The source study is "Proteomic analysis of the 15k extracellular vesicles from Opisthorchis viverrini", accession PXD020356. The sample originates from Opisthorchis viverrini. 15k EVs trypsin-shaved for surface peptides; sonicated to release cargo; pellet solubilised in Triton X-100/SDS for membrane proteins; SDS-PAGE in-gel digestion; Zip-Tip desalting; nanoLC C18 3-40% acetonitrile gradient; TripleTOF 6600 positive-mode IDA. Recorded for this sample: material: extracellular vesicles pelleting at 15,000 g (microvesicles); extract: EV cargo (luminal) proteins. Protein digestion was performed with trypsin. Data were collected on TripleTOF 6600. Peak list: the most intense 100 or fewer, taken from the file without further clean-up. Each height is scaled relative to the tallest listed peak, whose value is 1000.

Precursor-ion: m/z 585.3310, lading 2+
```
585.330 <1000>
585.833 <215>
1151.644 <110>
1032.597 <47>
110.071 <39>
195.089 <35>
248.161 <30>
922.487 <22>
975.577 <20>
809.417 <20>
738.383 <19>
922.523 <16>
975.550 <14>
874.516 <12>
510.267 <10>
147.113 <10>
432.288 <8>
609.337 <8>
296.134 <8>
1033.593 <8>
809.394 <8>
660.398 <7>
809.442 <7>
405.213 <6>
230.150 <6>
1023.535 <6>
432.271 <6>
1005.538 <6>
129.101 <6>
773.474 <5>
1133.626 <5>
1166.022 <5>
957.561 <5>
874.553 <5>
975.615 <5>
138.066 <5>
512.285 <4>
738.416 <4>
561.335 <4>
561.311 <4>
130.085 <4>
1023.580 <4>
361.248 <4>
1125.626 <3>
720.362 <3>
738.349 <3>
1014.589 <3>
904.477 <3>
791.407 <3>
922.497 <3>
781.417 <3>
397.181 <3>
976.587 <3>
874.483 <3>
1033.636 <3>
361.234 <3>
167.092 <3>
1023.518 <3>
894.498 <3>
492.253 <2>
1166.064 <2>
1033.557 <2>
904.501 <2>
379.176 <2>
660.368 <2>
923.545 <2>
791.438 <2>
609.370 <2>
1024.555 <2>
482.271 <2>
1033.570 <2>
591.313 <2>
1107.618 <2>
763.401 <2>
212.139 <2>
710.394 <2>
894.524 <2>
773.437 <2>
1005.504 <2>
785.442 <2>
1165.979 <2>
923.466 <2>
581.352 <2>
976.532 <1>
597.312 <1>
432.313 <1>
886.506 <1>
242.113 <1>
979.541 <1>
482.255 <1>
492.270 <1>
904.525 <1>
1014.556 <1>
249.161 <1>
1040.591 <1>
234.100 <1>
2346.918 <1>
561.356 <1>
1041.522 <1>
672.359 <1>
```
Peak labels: y1 +K at 147.113; y2 +T at 248.161; y3 +I at 361.248; y4 +A at 432.288; y5 +E at 561.335; y6 +V at 660.398; y7 +L at 773.474; y8 +T at 874.516; y9 +T at 975.577; y10 +G at 1032.597; b2 +HG at 195.089; b3 +T at 296.134; b4 +T at 397.181; b5 +L at 510.267; b6 +V at 609.337; b7 +E at 738.383; b8 +A at 809.417; b8^2 at 405.213; b9 +I at 922.497; b10 +T at 1023.535; b10^2 at 512.285; y1-H2O at 129.101; y1-NH3 at 130.085; y2-H2O at 230.150; y9-H2O at 957.561; y10-H2O at 1014.589; b4-H2O at 379.176; b5-H2O at 492.253; b7-H2O at 720.362; b8-H2O at 791.407; b9-H2O at 904.477; b10-H2O at 1005.538; a2 at 167.092; a5 at 482.271; a8 at 781.417; precursor^2 at 585.330; immonium H at 110.071; precursor^2 M+1 at 585.833; y9 M+1 at 976.587; y10 M+1 at 1033.593
Peptide call: HGTTLVEAITK - 99%
Mods: none; Precursor mass error: +1.9 ppm; Matched intensity: 84%; Precursor neutral mass: 1168.647 Da; Order taken from the database: none